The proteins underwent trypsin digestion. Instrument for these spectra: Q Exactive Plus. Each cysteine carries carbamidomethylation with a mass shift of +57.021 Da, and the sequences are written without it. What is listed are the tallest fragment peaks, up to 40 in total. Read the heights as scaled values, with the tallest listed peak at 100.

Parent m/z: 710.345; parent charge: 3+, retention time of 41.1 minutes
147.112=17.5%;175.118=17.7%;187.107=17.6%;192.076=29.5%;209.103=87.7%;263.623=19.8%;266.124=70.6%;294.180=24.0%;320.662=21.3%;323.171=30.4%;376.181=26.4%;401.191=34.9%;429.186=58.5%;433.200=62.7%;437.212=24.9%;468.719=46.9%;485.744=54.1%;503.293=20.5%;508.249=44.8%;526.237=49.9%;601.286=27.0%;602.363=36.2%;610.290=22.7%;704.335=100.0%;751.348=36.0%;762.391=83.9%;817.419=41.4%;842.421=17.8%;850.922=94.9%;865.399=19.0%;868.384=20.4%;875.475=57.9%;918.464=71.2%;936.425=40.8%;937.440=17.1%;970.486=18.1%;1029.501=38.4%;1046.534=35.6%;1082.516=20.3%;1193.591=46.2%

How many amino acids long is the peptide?
It contains 19 residues.

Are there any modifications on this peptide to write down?
The answer is no.

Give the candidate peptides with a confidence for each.
AHGYPPQNAFQTLGSHEFK (prob. 99%)

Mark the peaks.
  147.11 y1
  209.10 b2
  263.62 b5++
  266.12 b3
  294.18 y2
  323.17 internal PPQ
  376.18 b7++
  401.19 a4
  429.19 b4
  433.20 b8++
  437.21 internal PPQN
  468.72 b9++
  508.25 internal PPQNA
  526.24 b5
  704.34 y6
  751.35 b7
  817.42 y7
  850.92 y15++
  865.40 b8
  918.46 y8
  936.43 b9
  1029.50 y18++
  1193.59 y10

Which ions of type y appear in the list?
y1, y2, y6, y7, y8, y10, y15 and y18.

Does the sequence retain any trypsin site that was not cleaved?
Zero.